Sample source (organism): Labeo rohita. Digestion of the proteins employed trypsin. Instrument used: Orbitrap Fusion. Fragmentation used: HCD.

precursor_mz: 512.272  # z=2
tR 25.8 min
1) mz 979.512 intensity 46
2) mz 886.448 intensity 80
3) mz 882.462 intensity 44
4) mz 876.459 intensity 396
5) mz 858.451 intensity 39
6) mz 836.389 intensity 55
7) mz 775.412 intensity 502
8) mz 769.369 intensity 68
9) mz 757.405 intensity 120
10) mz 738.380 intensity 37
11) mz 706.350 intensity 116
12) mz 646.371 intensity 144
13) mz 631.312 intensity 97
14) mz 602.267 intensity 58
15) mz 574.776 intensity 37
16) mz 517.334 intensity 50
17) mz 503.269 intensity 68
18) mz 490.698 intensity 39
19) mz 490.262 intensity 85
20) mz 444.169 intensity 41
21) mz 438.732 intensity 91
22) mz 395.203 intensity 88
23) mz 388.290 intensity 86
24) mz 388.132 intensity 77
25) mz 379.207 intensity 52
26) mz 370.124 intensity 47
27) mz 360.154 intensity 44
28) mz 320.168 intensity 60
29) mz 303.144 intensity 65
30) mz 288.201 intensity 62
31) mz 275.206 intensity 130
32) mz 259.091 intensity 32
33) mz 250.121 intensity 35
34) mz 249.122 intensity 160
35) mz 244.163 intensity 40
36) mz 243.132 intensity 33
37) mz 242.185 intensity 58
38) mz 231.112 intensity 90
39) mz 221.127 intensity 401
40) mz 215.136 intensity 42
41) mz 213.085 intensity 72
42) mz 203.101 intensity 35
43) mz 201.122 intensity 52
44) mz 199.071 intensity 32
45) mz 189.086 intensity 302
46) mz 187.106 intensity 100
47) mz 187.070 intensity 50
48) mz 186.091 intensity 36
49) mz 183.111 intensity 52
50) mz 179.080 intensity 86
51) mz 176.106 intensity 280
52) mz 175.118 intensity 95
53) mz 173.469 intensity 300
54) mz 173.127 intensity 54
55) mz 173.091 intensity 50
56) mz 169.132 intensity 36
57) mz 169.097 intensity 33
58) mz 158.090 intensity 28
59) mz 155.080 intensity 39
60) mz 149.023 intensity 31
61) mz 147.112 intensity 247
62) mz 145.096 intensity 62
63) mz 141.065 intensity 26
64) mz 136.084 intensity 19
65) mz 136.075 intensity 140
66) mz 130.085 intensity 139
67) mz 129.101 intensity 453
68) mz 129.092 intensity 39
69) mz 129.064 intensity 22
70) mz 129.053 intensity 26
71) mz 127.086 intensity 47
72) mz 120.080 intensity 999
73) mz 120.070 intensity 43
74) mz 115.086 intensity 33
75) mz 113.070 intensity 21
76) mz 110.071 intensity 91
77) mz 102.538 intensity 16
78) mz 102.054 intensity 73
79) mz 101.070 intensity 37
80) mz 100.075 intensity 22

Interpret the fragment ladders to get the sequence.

Precursor record: m/z 512.272 | charge 2+ | neutral mass 1022.529 Da.

y-ion series, C-terminus onward, starting at 19.018 (water plus a proton):
y1 147.112: +128.094 = K
y2 275.206: +128.094 = K
y3 388.290: +113.084 = L/I
y4 517.334: +129.044 = E
y5 646.371: +129.037 = E
y6 775.412: +129.041 = E
y7 876.459: +101.047 = T
What is left from the last y ion to MH+: 147.08 = F

Record: peptide FTEEELKK, matched; mass 1022.528 Da, calculated. Note that the steps do not separate L from I.

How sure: 0.99
Peak identities:
  147.11 y1
  275.21 y2
  388.29 y3
  517.33 y4
  646.37 y5
  775.41 y6
  876.46 y7
  438.73 y7 2+
  249.12 b2
  129.10 y1-H2O
  130.09 y1-NH3
  757.41 y6-H2O
  379.21 y6-H2O 2+
  858.45 y7-H2O
  231.11 b2-H2O
  360.15 b3-H2O
  221.13 a2
  503.27 precursor-H2O 2+
  215.14 int EL-CO
  242.19 int LK
  243.13 int EL
  259.09 int EE
  370.12 int EEE-H2O
  388.13 int EEE
  102.05 imm E
  120.08 imm F